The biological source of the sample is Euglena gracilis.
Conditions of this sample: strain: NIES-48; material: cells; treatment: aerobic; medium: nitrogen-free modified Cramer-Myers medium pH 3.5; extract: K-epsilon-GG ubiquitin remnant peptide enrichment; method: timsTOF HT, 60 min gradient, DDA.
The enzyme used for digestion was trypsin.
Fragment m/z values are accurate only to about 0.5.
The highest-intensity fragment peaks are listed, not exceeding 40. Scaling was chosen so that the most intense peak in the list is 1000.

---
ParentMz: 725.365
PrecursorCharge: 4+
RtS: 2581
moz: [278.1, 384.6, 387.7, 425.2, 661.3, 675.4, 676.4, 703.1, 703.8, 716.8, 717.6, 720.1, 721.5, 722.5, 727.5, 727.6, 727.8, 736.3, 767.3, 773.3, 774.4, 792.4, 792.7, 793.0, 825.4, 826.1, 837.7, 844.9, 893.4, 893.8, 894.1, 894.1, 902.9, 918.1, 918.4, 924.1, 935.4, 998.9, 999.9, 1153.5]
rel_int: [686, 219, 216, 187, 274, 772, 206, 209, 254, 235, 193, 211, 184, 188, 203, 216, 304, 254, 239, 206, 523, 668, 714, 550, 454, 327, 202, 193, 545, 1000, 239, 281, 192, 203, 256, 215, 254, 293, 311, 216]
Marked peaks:
893.8: y24^3
675.4: y6
792.7: y21^3
278.1: b3
774.4: y7
825.4: y22^3
998.9: b18^2
661.3: b6
918.4: b25^3
387.7: y7^2
1153.5: b10
676.4: y6+i
425.2: b4
Assignment: GYGFVHFESEESSRAAIEKVNGMLLK 90%
Modified residues: none
Elemental formula: C129H200N34O40S
Theoretical neutral mass: 2897.4382 Da
Intensity explained: 44%
Backbone bonds with an ion: 10 of 25
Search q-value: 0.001
Source protein: Polyadenylate-binding protein (PABP1D, A0AA51UD16)
Residues: 136-161
Precursor neutral mass: 2897.431 Da